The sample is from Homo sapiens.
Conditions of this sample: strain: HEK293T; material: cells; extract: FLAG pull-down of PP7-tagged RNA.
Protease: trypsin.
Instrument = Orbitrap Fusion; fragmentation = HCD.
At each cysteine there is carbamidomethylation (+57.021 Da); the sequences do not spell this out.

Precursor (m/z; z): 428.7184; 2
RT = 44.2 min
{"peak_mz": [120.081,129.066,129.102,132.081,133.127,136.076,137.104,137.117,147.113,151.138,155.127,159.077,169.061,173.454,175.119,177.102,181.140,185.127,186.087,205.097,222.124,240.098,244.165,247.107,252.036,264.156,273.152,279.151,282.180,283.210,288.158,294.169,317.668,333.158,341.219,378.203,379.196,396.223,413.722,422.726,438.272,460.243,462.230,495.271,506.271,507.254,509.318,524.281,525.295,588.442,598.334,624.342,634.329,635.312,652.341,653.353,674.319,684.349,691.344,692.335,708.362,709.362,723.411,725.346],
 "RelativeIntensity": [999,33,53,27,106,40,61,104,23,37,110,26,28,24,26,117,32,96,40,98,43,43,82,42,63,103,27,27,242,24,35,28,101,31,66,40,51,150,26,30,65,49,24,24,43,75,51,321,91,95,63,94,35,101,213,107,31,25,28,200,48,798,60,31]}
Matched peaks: y1 at 185.13 | y2 at 282.18 | y3 at 396.22 | y4 at 524.28 | y5 at 652.34 | y6 at 709.36 | b2 at 205.10 | b3 at 333.16 | y3-NH3 at 379.20 | y4-H2O at 506.27 | y4-NH3 at 507.25 | y5-NH3 at 635.31 | y6-NH3 at 692.34 | a2 at 177.10 | GQ internal at 186.09 | imm(F) at 120.08
Sequence: FGQQNPR[Label:13C(6)15N(4)], very strong
Modified residues: a heavy SILAC label on R7
Molecular formula: C30[13C]6H55N9[15N]4O11
Share of listed intensity explained: 60%
From protein: Zinc finger CCCH domain-containing protein 15 (ZC3H15, Q8WU90)
Protein positions: 52-58